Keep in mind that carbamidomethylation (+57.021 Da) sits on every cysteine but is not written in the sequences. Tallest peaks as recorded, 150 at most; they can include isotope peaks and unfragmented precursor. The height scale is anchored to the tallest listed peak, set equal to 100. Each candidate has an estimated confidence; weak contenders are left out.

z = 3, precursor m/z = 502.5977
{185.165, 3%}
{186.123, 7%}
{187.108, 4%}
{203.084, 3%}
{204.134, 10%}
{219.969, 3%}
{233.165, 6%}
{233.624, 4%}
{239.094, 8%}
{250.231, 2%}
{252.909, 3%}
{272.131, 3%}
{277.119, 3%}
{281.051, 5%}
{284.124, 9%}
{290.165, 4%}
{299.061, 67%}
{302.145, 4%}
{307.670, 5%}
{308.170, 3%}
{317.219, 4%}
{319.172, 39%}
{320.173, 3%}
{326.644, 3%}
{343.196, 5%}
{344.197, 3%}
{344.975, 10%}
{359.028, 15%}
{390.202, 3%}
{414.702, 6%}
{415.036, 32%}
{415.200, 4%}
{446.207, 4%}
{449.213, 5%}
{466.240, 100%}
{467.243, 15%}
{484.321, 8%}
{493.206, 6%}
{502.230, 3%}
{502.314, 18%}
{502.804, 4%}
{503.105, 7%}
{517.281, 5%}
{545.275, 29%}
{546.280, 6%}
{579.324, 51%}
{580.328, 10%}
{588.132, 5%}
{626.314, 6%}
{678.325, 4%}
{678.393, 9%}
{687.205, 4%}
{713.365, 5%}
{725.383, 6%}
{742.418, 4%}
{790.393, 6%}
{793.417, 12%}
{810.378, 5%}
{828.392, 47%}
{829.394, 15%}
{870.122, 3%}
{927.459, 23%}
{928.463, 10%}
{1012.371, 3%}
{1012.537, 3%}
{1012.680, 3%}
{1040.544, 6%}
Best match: AMKDVPADVLFGSR (99%)
Mods: none; Precursor mass error: +0.3 ppm; Cleavages seen: 8 of 13; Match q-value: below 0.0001; Order taken from the database: A1-M2, K3-D4, P6-A7, G12-R14
Peak assignments: 203.084 b2, 233.624 y4++, 284.124 int PAD, 290.165 y5++, 302.145 y3-NH3, 319.172 y3, 320.173 y3 iso1, 343.196 int KDV, 414.702 b8++, 415.200 b8++ iso1, 446.207 b4, 449.213 y4-NH3, 466.240 y4, 467.243 y4 iso1, 517.281 a5, 545.275 b5, 546.280 b5 iso1, 579.324 y5, 580.328 y5 iso1, 678.393 y6, 713.365 b7, 793.417 y7, 810.378 b8-H2O, 828.392 b8, 829.394 b8 iso1, 927.459 b9, 928.463 b9 iso1, 1040.544 b10

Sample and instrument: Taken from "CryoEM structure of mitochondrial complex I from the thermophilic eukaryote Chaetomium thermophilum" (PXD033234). Sampled organism(s): Thermochaetoides thermophila. Mitochondrial complex I was purified from the thermophilic fungus Chaetomium thermophilum for a cryo-EM structure study. A single proteomic run checks the protein composition of the purified complex. Sample details: material: purified mitochondrial complex I. Enzyme: trypsin. Instrument: Orbitrap Fusion Lumos; fragmentation: HCD.